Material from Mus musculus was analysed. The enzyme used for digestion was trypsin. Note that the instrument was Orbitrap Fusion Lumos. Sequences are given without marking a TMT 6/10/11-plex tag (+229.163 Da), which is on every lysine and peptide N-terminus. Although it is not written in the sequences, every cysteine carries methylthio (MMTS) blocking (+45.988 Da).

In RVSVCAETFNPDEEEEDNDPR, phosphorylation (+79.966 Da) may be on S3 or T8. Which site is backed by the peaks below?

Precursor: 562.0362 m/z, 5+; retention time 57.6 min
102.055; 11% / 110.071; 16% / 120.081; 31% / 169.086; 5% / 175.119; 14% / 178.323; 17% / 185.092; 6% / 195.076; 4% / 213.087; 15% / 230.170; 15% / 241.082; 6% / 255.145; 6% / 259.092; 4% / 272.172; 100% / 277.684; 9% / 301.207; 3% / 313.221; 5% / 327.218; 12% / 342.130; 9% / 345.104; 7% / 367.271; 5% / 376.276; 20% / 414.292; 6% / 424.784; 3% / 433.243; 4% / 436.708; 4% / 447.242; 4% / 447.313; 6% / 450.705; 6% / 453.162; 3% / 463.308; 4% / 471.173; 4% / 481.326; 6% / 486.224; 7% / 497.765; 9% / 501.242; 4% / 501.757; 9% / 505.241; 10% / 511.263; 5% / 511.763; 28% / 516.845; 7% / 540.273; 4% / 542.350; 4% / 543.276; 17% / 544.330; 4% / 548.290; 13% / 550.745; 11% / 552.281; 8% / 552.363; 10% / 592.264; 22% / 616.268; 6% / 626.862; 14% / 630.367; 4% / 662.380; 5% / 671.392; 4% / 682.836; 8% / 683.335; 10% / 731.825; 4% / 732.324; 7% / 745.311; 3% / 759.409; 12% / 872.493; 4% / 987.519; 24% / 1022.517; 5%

ion(s): b5++ at 450.705, b6++ at 486.224 and b7++ at 550.745 | fits: S3 | does not fit: T8. Position of the modification: S3. Written out: RVS[Phospho]VCAETFNPDEEEEDNDPR.

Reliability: 99%
Peak identities: [(175.119, "y1"), (272.172, "y2"), (501.242, "y4"), (616.268, "y5"), (745.311, "y6"), (450.705, "b5++"), (486.224, "b6++"), (550.745, "b7++"), (731.825, "b10++"), (255.145, "y2-NH3"), (277.684, "b3-H3PO4++"), (327.218, "b4-H3PO4++"), (501.757, "b7-H3PO4++"), (552.281, "b8-H3PO4++"), (592.264, "b8-H2O++"), (682.836, "b10-H3PO4++"), (342.130, "internal PDE"), (345.104, "internal DND"), (471.173, "internal PDEE"), (102.055, "immonium E"), (120.081, "immonium F"), (230.170, "tag ion"), (683.335, "b10-H3PO4++ isotope")]